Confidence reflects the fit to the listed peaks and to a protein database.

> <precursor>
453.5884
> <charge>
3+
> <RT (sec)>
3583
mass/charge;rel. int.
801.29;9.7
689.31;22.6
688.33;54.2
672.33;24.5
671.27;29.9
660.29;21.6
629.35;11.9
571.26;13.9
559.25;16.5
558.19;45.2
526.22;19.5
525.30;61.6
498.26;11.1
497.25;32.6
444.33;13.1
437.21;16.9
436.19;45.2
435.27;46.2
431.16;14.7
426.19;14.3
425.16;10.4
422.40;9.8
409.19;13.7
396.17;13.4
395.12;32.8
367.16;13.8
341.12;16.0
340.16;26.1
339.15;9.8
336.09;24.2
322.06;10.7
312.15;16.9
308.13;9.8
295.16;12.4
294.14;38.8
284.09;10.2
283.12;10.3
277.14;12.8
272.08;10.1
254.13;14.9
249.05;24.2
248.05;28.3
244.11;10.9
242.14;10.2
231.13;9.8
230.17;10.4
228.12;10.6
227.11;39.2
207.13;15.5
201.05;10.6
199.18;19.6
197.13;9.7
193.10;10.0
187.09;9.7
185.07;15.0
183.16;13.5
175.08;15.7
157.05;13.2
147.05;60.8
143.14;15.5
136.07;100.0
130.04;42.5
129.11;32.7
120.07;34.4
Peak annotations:
147.05,y1
248.05,y2
395.12,y3
558.19,y4
671.27,y5
497.25,y8^2+
367.16,b3
525.30,b5
688.33,b6
801.29,b7
130.04,y1-NH3
339.15,a3
426.19,a4
129.11,a1 or y1-H2O
254.13,b2 or b5-H2O^2+
120.07,imm F
136.07,imm Y
526.22,b5 isotope
559.25,y4 isotope
689.31,b6 isotope
Ranked matches:
1. RPLSAYLYFTK (prob. 99%)
Modified residues: none; Formula: C66H99N15O16; Calculated mass: 1357.7394 Da; Explained intensity: 48%; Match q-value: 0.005; Order not fixed by the main ion series: R1-L3, S4-A5

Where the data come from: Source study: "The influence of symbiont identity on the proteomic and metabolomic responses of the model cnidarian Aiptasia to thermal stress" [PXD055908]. The sample is from Exaiptasia diaphana. Conditions of this sample: material: host tissue fraction (symbionts removed). Proteins were proteolysed with trypsin. How were the spectra acquired? On Orbitrap Fusion Lumos, using HCD. MS2 resolution: low (0.5 m/z tolerance).